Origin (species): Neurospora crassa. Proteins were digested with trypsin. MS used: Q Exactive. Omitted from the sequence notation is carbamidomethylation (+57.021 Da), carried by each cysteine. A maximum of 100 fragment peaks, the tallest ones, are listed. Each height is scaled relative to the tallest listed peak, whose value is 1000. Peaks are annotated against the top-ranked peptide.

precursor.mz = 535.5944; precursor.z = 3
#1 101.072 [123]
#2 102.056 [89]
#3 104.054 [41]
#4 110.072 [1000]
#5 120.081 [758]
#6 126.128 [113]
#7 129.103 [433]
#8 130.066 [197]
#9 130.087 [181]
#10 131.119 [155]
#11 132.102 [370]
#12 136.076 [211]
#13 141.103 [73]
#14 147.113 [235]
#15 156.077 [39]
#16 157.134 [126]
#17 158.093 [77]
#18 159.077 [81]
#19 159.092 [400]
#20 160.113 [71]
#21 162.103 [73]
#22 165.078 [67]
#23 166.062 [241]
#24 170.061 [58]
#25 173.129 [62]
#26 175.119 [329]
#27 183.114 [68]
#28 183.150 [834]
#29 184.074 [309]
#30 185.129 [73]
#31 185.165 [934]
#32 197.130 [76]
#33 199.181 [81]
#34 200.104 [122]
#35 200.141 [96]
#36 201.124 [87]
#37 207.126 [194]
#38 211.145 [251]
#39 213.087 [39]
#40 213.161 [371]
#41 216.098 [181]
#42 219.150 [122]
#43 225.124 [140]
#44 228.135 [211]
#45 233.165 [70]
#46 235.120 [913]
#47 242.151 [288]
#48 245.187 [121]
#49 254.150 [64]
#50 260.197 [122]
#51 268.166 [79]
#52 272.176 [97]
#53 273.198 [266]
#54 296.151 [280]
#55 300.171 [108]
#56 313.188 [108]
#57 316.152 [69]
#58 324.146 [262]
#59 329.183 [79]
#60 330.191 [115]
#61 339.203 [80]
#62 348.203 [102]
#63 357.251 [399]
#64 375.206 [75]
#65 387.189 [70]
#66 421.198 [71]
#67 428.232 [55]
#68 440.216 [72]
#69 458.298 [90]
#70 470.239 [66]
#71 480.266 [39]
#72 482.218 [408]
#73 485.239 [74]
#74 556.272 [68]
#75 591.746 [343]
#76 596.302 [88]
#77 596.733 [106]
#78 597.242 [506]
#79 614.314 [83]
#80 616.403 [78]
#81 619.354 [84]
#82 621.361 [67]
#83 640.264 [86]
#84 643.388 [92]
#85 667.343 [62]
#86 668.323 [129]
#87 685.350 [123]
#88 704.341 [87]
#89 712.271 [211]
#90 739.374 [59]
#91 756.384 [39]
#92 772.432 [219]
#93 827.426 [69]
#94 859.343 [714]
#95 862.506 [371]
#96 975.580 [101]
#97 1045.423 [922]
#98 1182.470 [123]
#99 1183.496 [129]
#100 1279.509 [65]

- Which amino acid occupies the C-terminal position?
  Arginine, written R.

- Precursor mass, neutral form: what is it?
  Subtract 1.00728 from the m/z and multiply the result by 3: 1603.761 Da.

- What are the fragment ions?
  y1 +R 175.119, y3 +CF 482.218, y4 +D 597.242, y5 +D 712.271, y6 +F 859.343, y7 +W 1045.423, y8 +H 1182.470, y8 2+ 591.746, y9 +P 1279.509, y9 2+ 640.264, b2 +IV 213.161, y1-NH3 158.093, a2 185.165, internal LPH 348.203, internal PHW 421.198, Imm-H 110.072, Imm-F 120.081, Imm-W 159.092

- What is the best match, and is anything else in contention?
  IVLPHWFDDCFR
ID confidence: 0.99

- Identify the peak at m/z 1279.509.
  Assignment for m/z 1279.509: y9, i.e. the last 9 residues (PHWFDDCFR), charge 1+.